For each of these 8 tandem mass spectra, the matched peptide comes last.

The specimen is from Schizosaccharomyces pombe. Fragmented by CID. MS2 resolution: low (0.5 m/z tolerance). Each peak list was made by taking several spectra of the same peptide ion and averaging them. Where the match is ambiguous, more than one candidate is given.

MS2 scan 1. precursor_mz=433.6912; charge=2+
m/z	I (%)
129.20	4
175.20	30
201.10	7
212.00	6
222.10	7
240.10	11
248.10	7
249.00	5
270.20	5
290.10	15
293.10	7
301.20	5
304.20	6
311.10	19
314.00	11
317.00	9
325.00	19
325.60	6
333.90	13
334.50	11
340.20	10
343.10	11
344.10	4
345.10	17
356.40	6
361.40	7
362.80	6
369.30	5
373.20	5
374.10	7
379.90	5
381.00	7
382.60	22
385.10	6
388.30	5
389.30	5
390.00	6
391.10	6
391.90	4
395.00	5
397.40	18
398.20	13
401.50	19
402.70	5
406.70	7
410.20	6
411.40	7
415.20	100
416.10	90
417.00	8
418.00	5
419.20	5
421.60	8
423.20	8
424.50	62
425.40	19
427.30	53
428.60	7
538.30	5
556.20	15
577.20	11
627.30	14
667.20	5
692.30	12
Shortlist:
#1 Q(pyro)QAEHDR | secure, 99%
Chemical formula: C34H51N13O14 | Order taken from the database: Q1-Q2
Interpreted peaks:
175.20  y(1)
222.10  b(2)-H2O
240.10  b(2)
290.10  y(2)
293.10  b(3)-H2O
311.10  b(3)
410.20  y(3)-NH3
423.20  b(4)-NH3
424.50  prec-H2O++
427.30  y(3)
538.30  y(4)-H2O
556.20  y(4)
577.20  b(5)
627.30  y(5)
692.30  b(6)

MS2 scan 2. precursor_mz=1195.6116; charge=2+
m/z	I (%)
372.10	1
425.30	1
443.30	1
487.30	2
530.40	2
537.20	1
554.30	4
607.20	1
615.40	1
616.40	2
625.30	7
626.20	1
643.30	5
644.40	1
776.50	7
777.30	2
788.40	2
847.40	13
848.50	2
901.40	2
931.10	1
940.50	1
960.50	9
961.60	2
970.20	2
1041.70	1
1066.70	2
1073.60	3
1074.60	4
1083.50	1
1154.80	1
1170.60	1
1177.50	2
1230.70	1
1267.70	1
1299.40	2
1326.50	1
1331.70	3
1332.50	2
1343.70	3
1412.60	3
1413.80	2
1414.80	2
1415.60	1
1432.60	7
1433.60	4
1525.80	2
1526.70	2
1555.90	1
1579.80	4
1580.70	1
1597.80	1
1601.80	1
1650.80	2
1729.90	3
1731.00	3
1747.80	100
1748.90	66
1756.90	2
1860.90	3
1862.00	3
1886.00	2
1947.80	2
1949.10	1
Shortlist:
#1 LEEASIPAFTEEILAC(cam)ENLLK | secure, 99%
Chemical formula: C106H172N24O36S | Order taken from the database: L1-E2, E3-S5, P7-A8, C16-E17, N18-K21
Interpreted peaks:
487.30  y(4)
625.30  b(6)-H2O
626.20  b(6)-H2O iso1
643.30  b(6)
644.40  b(6) iso1
776.50  y(6)
847.40  y(7)
848.50  y(7) iso1
960.50  y(8)
961.60  y(8) iso1
1073.60  y(9)
1074.60  y(19)++
1331.70  y(11)
1332.50  y(11) iso1
1412.60  b(13)-H2O
1432.60  y(12)
1433.60  y(12) iso1
1525.80  b(14)-H2O
1526.70  b(14)-H2O iso1
1579.80  y(13)
1580.70  y(13) iso1
1729.90  y(15)-H2O
1747.80  y(15)
1748.90  y(15) iso1
1756.90  b(16)-H2O
1860.90  y(16)
1862.00  y(16) iso1

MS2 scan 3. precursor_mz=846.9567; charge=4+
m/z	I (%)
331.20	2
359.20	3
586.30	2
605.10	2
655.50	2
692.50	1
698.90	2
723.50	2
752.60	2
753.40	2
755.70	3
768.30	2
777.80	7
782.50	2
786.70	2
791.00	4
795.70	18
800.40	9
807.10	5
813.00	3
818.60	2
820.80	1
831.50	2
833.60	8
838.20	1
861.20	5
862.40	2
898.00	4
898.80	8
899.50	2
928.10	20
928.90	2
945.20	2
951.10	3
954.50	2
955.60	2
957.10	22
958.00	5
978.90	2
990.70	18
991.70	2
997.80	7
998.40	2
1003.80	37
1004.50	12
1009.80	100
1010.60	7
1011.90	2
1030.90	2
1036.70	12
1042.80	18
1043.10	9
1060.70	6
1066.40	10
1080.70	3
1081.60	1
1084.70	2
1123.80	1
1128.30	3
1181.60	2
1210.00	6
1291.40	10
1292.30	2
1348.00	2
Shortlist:
#1 STAVGTSSIYYSFLLATLLSTKPSALAISEHR | secure, 99%
Chemical formula: C153H246N38O48 | Order taken from the database: S1-T2, S8-I9, S12-L14, A16-L19, T21-R32
Interpreted peaks:
359.20  b(4)
655.50  y(12)++
698.90  y(13)++
752.60  y(21)+++
898.00  y(17)++
928.10  y(25)+++
954.50  y(18)++
957.10  y(26)+++
990.70  y(27)+++
1003.80  y(28)-H2O+++
1009.80  y(28)+++
1036.70  y(29)-H2O+++
1042.80  y(29)+++
1066.40  y(30)+++
1128.30  y(21)++
1210.00  y(22)++
1291.40  y(23)++

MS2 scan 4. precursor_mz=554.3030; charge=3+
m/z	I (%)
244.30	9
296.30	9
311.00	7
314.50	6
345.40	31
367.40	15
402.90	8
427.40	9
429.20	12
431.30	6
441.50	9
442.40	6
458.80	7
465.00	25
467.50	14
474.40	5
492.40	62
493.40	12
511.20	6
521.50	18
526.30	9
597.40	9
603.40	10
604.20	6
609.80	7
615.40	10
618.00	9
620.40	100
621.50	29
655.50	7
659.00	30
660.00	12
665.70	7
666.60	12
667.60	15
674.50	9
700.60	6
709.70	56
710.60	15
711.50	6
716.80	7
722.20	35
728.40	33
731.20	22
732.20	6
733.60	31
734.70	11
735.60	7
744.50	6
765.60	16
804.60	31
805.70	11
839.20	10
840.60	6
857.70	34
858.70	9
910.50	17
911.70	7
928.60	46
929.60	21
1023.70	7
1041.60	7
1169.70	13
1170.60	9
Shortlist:
#1 LSILDWEALQFTPK | secure, 99%
Chemical formula: C79H121N17O22 | Order taken from the database: L1-S2, D5-W6, P13-K14
Interpreted peaks:
244.30  y(2)
296.30  b(3)-H2O
311.00  y(5)++
314.50  b(3)
345.40  y(3)
367.40  y(6)++
402.90  y(7)++
427.40  b(4)
429.20  b(7)++
465.00  b(8)++
467.50  y(8)++
474.40  y(4)-H2O
492.40  y(4)
493.40  y(4) iso1
521.50  b(9)++
603.40  y(5)-NH3
618.00  y(10)++
620.40  y(5)
621.50  y(5) iso1
659.00  b(11)++
674.50  y(11)++
709.70  b(12)++
722.20  y(12)-H2O++
728.40  b(6)
731.20  y(12)++
733.60  y(6)
734.70  y(6) iso1
765.60  y(13)-H2O++
804.60  y(7)
805.70  y(7) iso1
857.70  b(7)
858.70  b(7) iso1
910.50  b(8)-H2O
928.60  b(8)
929.60  b(8) iso1
1023.70  b(9)-H2O
1041.60  b(9)
1169.70  b(10)
1170.60  b(10) iso1

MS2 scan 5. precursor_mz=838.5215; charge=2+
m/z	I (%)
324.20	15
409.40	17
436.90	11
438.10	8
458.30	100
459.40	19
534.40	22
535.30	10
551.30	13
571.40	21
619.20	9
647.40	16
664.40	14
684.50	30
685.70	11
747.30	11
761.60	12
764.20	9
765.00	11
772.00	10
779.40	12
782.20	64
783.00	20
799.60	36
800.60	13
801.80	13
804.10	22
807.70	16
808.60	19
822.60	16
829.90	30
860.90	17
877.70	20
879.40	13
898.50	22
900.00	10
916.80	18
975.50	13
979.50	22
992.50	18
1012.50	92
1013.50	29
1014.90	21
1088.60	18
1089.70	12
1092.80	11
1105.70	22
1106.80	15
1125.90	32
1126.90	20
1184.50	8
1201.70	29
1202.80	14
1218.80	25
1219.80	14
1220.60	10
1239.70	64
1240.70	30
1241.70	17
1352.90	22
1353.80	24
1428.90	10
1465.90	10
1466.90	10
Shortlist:
#1 LPLLNINVDLLPLTK | secure, 99%
Chemical formula: C79H138N18O21 | Order taken from the database: P12-L13, T14-K15
Interpreted peaks:
324.20  b(3)
409.40  a(4)
458.30  y(4)
459.40  y(4) iso1
534.40  b(5)-NH3
535.30  b(5)-NH3 iso1
551.30  b(5)
571.40  y(5)
647.40  b(6)-NH3
664.40  b(6)
684.50  y(6)
782.20  y(14)++
799.60  y(7)
800.60  y(7) iso1
829.90  prec-H2O++
877.70  b(8)
898.50  y(8)
975.50  b(9)-NH3
992.50  b(9)
1012.50  y(9)
1013.50  y(9) iso1
1088.60  b(10)-NH3
1089.70  b(10)-NH3 iso1
1105.70  b(10)
1106.80  b(10) iso1
1125.90  y(10)
1126.90  y(10) iso1
1201.70  b(11)-NH3
1202.80  b(11)-NH3 iso1
1218.80  b(11)
1219.80  b(11) iso1
1239.70  y(11)
1240.70  y(11) iso1
1352.90  y(12)
1428.90  b(13)
1465.90  y(13)
1466.90  y(13) iso1

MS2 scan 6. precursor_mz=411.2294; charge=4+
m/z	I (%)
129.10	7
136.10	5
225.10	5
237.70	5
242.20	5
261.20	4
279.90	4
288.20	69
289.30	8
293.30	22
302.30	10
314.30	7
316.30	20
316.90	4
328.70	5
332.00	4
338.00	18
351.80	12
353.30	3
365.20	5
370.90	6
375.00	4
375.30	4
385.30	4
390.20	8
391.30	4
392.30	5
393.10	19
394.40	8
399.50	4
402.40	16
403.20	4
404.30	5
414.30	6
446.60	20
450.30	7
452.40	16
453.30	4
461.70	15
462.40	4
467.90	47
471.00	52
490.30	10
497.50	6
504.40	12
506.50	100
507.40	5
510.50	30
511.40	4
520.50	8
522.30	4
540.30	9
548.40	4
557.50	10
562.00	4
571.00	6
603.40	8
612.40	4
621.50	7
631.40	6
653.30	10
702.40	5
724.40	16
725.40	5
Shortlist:
#1 LKPYEALSHLSDLR | secure, 99%
Chemical formula: C74H120N20O22 | Order taken from the database: P3-Y4, L7-H9, S11-D12, L13-R14
Interpreted peaks:
136.10  immonium Y
242.20  b(2)
288.20  y(2)
302.30  y(5)++
316.30  b(5)++
338.00  y(9)+++
351.80  b(6)++
467.90  y(12)+++
471.00  y(8)++
490.30  y(4)
506.50  y(9)++
510.50  y(13)+++
520.50  b(9)++
571.00  y(10)++
631.40  b(5)
702.40  b(6)

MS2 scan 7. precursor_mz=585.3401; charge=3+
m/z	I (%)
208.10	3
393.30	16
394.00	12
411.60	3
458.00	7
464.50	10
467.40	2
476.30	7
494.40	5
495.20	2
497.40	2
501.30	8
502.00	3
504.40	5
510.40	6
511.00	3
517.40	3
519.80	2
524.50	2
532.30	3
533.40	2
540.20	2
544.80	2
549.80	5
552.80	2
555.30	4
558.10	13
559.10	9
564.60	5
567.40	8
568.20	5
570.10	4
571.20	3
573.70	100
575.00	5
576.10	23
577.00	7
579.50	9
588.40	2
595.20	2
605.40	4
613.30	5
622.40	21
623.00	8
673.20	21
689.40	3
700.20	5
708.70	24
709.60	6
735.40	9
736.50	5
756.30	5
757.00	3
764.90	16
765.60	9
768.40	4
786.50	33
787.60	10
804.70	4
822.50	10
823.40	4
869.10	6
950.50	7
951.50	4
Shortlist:
#1 QPIATEISKPTAVASIK | secure, 99%
Chemical formula: C78H136N20O25 | Order taken from the database: Q1-P2, T5-E6, V13-K17
Interpreted peaks:
208.10  b(2)-H2O
393.30  b(4)-NH3
394.00  y(8)++
458.00  y(9)++
501.30  y(10)++
517.40  y(5)
558.10  y(11)++
579.50  prec-H2O+++
588.40  y(6)
622.40  y(12)++ or b(6)-H2O
673.20  y(13)++
689.40  y(7)
708.70  y(14)++
735.40  b(7)-H2O
736.50  b(7)-H2O iso1
764.90  y(15)++
786.50  y(8)
787.60  y(8) iso1
822.50  b(8)-H2O
823.40  b(8)-H2O iso1

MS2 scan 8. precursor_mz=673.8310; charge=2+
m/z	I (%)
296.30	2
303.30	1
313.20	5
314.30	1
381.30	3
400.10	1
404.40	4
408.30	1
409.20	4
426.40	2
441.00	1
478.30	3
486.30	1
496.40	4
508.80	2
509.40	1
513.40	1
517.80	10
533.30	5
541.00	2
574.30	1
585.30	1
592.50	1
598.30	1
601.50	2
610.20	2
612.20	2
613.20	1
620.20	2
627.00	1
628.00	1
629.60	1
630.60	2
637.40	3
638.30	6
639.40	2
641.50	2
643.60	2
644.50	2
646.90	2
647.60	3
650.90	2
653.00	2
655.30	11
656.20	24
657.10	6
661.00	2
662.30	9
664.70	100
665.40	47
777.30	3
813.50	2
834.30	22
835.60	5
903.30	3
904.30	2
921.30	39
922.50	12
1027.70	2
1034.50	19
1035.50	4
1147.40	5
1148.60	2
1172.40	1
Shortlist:
#1 QAIISGDEETQR | secure, 99%
Chemical formula: C54H91N17O23 | Order taken from the database: Q1-A2, T10-R12
Interpreted peaks:
313.20  b(3)
404.40  y(3)
409.20  b(4)-NH3
496.40  b(5)-NH3
508.80  y(9)-H2O++
517.80  y(9)++
533.30  y(4)
662.30  y(5)
664.70  prec-H2O++
777.30  y(6)
834.30  y(7)
903.30  y(8)-H2O
904.30  y(8)-H2O iso1
921.30  y(8)
1034.50  y(9)
1035.50  y(9) iso1
1147.40  y(10)
1148.60  y(10) iso1